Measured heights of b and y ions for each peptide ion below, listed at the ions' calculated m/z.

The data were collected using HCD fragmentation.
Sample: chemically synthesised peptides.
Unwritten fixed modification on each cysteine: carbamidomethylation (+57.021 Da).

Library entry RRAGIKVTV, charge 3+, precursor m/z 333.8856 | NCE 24
118.086 [45](y1) 157.108 [2](b2^2) 219.134 [51](y2) 277.680 [3](b5^2) 280.194 [14](y5^2) 313.210 [8](b2) 341.727 [100](b6^2) 391.261 [87](b7^2) 441.785 [59](b8^2) 446.297 [2](y4)
554.352 [3](b5) 682.447 [7](b6)

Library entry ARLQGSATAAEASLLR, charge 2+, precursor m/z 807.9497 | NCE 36
175.119 [100](y1) 228.146 [19](b2) 288.203 [9](y2) 341.230 [8](b3) 428.735 [22](b9^2) 464.254 [18](b10^2) 469.288 [6](b4) 528.775 [10](b11^2) 559.356 [61](y5) 607.810 [5](b13^2)
759.436 [19](y7) 785.426 [5](b8) 830.473 [28](y8) 856.464 [16](b9) 927.501 [31](b10) 931.521 [44](y9) 1002.558 [21](y10) 1056.543 [48](b11) 1089.590 [24](y11) 1127.580 [9](b12)
1146.611 [75](y12) 1214.612 [24](b13) 1274.670 [28](y13) 1327.696 [9](b14) 1387.754 [23](y14) 1440.781 [9](b15)

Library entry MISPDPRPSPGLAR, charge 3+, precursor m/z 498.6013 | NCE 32
175.119 [2](y1) 245.132 [5](b2) 332.164 [3](b3) 475.780 [100](y9^2) 581.820 [2](y11^2) 625.336 [17](y12^2) 681.878 [4](y13^2) 697.399 [5](y7)

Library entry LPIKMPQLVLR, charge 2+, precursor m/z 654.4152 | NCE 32
175.119 [6](y1) 211.144 [36](b2) 288.203 [3](y2) 324.228 [8](b3) 363.237 [4](y6^2) 452.323 [8](b4) 492.805 [12](y8^2) 549.347 [4](y9^2) 583.364 [13](b5) 597.873 [36](y10^2)
628.414 [2](y5) 725.467 [100](y6) 856.507 [58](y7) 984.602 [42](y8) 1020.627 [2](b9) 1097.686 [22](y9) 1194.739 [5](y10)

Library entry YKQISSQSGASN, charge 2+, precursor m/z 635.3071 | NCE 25
133.061 [49](y1) 220.093 [98](y2) 291.130 [13](y3) 292.166 [44](b2) 348.151 [16](y4) 420.224 [32](b3) 435.183 [45](y5) 490.246 [9](b9^2) 525.764 [24](b10^2) 533.308 [95](b4)
563.242 [18](y6) 569.280 [34](b11^2) 620.340 [45](b5) 650.274 [38](y7) 707.372 [15](b6) 737.306 [76](y8) 835.431 [45](b7) 850.390 [16](y9) 922.463 [41](b8) 978.449 [23](y10)
979.484 [28](b9) 1050.521 [100](b10) 1106.544 [7](y11) 1137.553 [48](b11)

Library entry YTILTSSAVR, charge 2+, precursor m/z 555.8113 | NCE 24
175.119 [4](y1) 265.118 [50](b2) 274.187 [2](y2) 378.202 [20](b3) 423.756 [13](y8^2) 432.257 [22](y4) 474.280 [3](y9^2) 491.286 [12](b4) 519.289 [54](y5) 620.336 [100](y6)
679.366 [1](b6) 733.420 [91](y7) 846.504 [75](y8) 947.552 [12](y9)

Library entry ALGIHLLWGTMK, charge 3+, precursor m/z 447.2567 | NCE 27
147.113 [11](y1) 185.128 [20](b2) 278.153 [7](y2) 379.201 [4](y3) 436.222 [15](y4) 492.293 [2](b5) 493.268 [86](y8^2) 549.810 [4](y9^2) 578.321 [100](y10^2) 605.377 [3](b6)
622.302 [31](y5) 634.863 [36](y11^2) 718.461 [2](b7) 735.386 [33](y6) 848.470 [41](y7) 985.529 [11](y8)

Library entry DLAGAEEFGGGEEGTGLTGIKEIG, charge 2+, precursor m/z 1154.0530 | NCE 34
189.123 [6](y2) 229.118 [92](b2) 300.155 [41](b3) 357.177 [65](b4) 428.214 [38](b5) 446.261 [100](y4) 557.257 [37](b6) 559.345 [9](y5) 616.366 [30](y6) 686.299 [36](b7)
717.414 [39](y7) 830.498 [9](y8) 887.520 [21](y9) 1045.589 [25](y11) 1174.631 [22](y12) 1360.695 [14](y14) 1417.717 [15](y15) 1474.738 [35](y16)

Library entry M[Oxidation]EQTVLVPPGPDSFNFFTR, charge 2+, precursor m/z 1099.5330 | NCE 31
277.085 [7](b2) 405.144 [11](b3) 506.192 [5](b4) 570.303 [1](y4) 605.260 [5](b5) 642.804 [2](y11^2) 691.330 [13](y12^2) 718.344 [8](b6) 817.412 [2](b7) 918.447 [14](y7)
1187.548 [10](y10) 1284.601 [5](y11) 1381.654 [100](y12) 1480.722 [7](y13) 1593.806 [7](y14) 1793.922 [2](y16)

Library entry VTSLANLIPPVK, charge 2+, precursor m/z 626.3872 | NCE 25
147.113 [3](y1) 201.123 [16](b2) 288.155 [3](b3) 343.234 [4](y3) 401.239 [2](b4) 440.287 [100](y4) 472.277 [3](b5) 526.329 [2](y10^2) 553.371 [11](y5) 576.853 [2](y11^2)
586.320 [1](b6) 666.455 [4](y6) 699.404 [7](b7) 780.498 [16](y7) 812.488 [9](b8) 851.535 [20](y8) 964.619 [5](y9) 1051.651 [22](y10) 1152.699 [3](y11)

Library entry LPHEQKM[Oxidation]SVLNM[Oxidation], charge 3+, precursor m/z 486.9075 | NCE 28
166.053 [100](y1) 211.144 [21](b2) 280.096 [42](y2) 348.203 [10](b3) 367.203 [3](b6^2) 393.180 [9](y3) 440.721 [5](b7^2) 477.246 [13](b4) 484.237 [14](b8^2) 533.771 [75](b9^2)
590.313 [47](b10^2) 605.304 [10](b5) 647.335 [41](b11^2) 673.316 [10](y11^2) 733.399 [7](b6) 880.435 [3](b7) 967.467 [2](b8) 1066.535 [2](b9)

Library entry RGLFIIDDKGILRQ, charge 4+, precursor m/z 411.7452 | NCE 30
147.076 [3](y1) 214.130 [4](b2) 303.178 [6](y2) 327.214 [42](b3) 357.735 [13](y6^2) 415.248 [27](y7^2) 416.262 [17](y3) 472.762 [49](y8^2) 474.282 [100](b4) 529.304 [48](y9^2)
529.803 [27](b9^2) 585.846 [10](y10^2) 586.367 [60](y5) 587.366 [40](b5) 714.462 [8](y6) 829.489 [7](y7) 944.516 [9](y8)